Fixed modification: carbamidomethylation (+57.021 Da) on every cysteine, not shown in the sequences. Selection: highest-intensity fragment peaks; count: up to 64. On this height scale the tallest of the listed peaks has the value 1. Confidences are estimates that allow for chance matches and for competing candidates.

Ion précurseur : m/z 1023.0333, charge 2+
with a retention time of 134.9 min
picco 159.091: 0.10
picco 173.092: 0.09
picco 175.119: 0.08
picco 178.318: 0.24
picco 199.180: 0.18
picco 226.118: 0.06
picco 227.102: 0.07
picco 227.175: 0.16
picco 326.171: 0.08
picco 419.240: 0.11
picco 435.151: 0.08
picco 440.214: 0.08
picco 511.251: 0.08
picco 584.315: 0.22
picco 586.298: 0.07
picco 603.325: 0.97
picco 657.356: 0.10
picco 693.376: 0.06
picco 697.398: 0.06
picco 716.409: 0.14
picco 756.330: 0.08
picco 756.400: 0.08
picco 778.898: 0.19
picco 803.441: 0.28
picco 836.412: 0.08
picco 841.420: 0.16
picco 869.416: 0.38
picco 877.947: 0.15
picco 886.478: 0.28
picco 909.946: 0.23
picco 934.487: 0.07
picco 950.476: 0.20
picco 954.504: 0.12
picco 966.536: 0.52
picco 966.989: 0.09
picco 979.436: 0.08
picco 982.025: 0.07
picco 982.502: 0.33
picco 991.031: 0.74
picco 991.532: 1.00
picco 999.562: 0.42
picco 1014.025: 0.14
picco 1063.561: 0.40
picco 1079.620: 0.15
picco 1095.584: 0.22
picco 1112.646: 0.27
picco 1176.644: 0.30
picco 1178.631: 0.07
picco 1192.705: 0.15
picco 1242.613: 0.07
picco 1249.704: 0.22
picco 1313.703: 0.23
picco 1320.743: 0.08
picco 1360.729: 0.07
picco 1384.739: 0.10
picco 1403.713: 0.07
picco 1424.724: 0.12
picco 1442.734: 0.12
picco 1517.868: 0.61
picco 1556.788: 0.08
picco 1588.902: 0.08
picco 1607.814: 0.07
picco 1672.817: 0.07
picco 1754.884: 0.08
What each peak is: 175.119 y(1) +R, 419.240 y(3) +PF, 603.325 y(5) +PS, 716.409 y(6) +I, 803.441 y(7) +S, 950.476 y(8) +M[+15.9949], 1063.561 y(9) +L, 1176.644 y(10) +L, 1313.703 y(11) +H, 657.356 y(11)(2+), 1384.739 y(12) +A, 1556.788 y(14) +GD, 778.898 y(14)(2+), 836.412 y(15)(2+) +D, 909.946 y(16)(2+) +F, 227.175 b(2) +LL, 869.416 b(8), 982.502 b(9) +L, 1095.584 b(10) +L, 1242.613 b(11) +M[+15.9949], 1442.734 b(13) +SI, 586.298 y(5)-NH3, 886.478 y(8)-CH4SO, 999.562 y(9)-CH4SO, 1112.646 y(10)-CH4SO, 1249.704 y(11)-CH4SO, 1320.743 y(12)-CH4SO, 1607.814 y(15)-CH4SO, 1754.884 y(16)-CH4SO, 877.947 y(16)-CH4SO(2+), 1424.724 b(13)-H2O, 199.180 a(2), 841.420 a(8), 954.504 a(9), 991.031 parent-CH4SO(2+), 1014.025 parent-H2O(2+), 435.151 FDGD internal, 991.532 parent-CH4SO(2+) 13C
Best match: LLFDGDAHLLM[+15.9949]SIPSPFR (0.99)
Modified residues: oxidation on M11
Formula: C94H145N23O26S
Monoisotopic mass: 2044.0452 Da
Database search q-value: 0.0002
Protein match: IgGFc-binding protein (FCGBP, Q9Y6R7)
Location: 4962-4979
Protein's organism: Homo sapiens

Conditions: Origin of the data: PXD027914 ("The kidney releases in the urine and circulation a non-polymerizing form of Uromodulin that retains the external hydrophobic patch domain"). The sample derives from Homo sapiens. Recorded for this sample: method: Orbitrap Fusion Lumos, trypsin digest, EThcD. Enzyme: trypsin. The fragments were produced by HCD.